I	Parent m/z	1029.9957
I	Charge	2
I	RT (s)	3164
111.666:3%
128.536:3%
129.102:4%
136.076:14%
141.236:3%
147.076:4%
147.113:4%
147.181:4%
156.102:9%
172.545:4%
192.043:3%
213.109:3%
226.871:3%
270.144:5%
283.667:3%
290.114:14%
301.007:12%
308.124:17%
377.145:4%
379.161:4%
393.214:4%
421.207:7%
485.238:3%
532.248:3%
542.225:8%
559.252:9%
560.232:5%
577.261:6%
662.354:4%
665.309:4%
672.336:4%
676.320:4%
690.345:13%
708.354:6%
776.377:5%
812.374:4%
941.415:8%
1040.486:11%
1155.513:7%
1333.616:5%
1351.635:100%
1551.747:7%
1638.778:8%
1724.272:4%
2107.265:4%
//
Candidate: GSYLSK(+72.02)PVDVEFNSESTK 0.90
Molecular formula: C90H139N21O34 | Mass error: -1.2 ppm | Share of listed intensity explained: 68% | Protein: Apolipophorins (LOC113210405, A0A9C6UD72)
Annotated peaks:
m/z 1351.635: y12
m/z 308.124: b3
m/z 290.114: b3-18
m/z 136.076: immonium Y
m/z 690.345: b6-18
m/z 1040.486: y9
m/z 1638.778: y14
m/z 941.415: y8
m/z 421.207: b4
m/z 1155.513: y10
m/z 1551.747: y13
m/z 708.354: b6
m/z 776.377: y13^2+
m/z 1333.616: y12-18
m/z 812.374: y7
m/z 393.214: a4
m/z 129.102: y1-18
m/z 665.309: y6
m/z 676.320: y12^2+
m/z 147.113: y1

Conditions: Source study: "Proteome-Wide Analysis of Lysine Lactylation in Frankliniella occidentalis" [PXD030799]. The biological material was derived from Frankliniella sp. BIOUG14947-G11. Conditions of this sample: material: whole insect; extract: anti-lactyllysine immunoaffinity enrichment. Digestion was done with trypsin. Recorded with HCD fragmentation (instrument: Q Exactive HF).